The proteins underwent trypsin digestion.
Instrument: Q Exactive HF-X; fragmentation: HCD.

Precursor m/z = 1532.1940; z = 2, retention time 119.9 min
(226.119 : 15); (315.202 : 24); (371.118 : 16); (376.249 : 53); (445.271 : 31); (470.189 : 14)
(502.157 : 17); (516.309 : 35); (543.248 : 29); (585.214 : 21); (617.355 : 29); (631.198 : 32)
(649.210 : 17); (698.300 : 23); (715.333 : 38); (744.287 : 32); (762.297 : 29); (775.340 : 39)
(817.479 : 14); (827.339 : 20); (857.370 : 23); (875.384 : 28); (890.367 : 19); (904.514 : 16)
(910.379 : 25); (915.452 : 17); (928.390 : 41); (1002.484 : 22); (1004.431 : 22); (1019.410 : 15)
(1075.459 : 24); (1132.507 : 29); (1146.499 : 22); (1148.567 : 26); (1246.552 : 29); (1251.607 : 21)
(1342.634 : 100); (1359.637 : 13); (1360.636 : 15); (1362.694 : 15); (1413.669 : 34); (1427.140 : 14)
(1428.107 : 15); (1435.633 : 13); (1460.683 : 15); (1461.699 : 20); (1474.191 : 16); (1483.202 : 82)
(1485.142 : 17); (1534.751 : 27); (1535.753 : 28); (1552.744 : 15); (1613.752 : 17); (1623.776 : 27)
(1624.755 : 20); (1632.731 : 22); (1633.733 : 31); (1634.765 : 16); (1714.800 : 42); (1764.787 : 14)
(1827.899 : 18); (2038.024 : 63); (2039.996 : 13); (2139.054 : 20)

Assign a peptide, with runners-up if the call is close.
[Acetyl]-S[Phospho]DKDDIETPLLTEAAPILEDGNC[Carbamidomethyl]EPAK (prob. 0.98)

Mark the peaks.
315.202 → y3
470.189 → b4-98
585.214 → b5-98
698.300 → b6-98
775.340 → y7
827.339 → b7-98
890.367 → y8
928.390 → b8-98
1019.410 → y9
1132.507 → y10
1251.607 → b11-98
1342.634 → y12
1413.669 → y13
1483.202 → parent-98^2
1552.744 → b14-98
1613.752 → y15
1623.776 → b15-98
1714.800 → y16
1827.899 → y17
2038.024 → y19
2139.054 → y20

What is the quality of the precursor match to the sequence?
+1.8 ppm, based on a calculated m/z of 1532.1912.

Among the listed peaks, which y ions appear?
y3, y7, y8, y9, y10, y12, y13, y15, y16, y17, y19 and y20.

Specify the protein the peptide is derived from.
Protein FAM114A2 (FAM114A2, Q9NRY5), residues 2 to 28.

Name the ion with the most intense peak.
The signal at m/z 1342.634 is annotated y12: the last 12 residues (PILEDGNCEPAK), charge 1+.